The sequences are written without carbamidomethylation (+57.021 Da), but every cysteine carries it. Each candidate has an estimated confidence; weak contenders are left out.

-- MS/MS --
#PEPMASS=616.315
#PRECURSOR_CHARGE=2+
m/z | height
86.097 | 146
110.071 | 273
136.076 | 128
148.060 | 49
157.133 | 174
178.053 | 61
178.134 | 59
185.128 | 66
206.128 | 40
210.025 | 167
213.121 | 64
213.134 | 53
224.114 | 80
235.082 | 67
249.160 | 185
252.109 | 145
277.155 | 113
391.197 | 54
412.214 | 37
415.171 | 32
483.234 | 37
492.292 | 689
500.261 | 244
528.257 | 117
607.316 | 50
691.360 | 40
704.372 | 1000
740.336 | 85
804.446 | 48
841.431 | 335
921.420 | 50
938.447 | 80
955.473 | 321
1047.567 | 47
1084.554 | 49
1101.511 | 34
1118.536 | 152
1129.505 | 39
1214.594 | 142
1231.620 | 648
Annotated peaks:
y4	492.292
y5 +D	607.316
y6 +P	704.372
y7 +H	841.431
y8 +N	955.473
y9 +Y	1118.536
b2 +LY	277.155
b3 +N	391.197
b4 +H	528.257
b6 +PD	740.336
y7-H2O²⁺	412.214
y8-NH3	938.447
y9-NH3	1101.511
a2	249.160
a4	500.261
precursor	1231.620
int. NH-CO	224.114
int. NH	252.109
int. YNH	415.171
imm. L/I	86.097
imm. H	110.071
imm. Y	136.076
Proposed sequence: LYNHPDVRAF - 99%
Calculated mass: 1230.6146 Da; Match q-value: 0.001; Protein: Serine/threonine-protein kinase Sgk3 (SGK3, Q96BR1); Specificity: one end was not made by the enzyme

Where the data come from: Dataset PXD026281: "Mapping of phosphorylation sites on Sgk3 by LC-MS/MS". Material from Homo sapiens was analysed. The study maps phosphorylation sites on recombinant human Sgk3 kinase purified from two expression hosts, insect Sf9 cells and human HEK 293T cells, to check stimulation loop, turn motif and hydrophobic motif phosphorylation. Each purified protein was digested with GluC and analysed by LC-MS/MS. Experimental condition: strain: Sf9 insect cells (expression host); material: purified recombinant Sgk3 protein; extract: GluC digest. The sample was digested using Glu-C. Mass spectrometer: Q Exactive. Charge deconvolution was applied to those fragments whose charge was readable.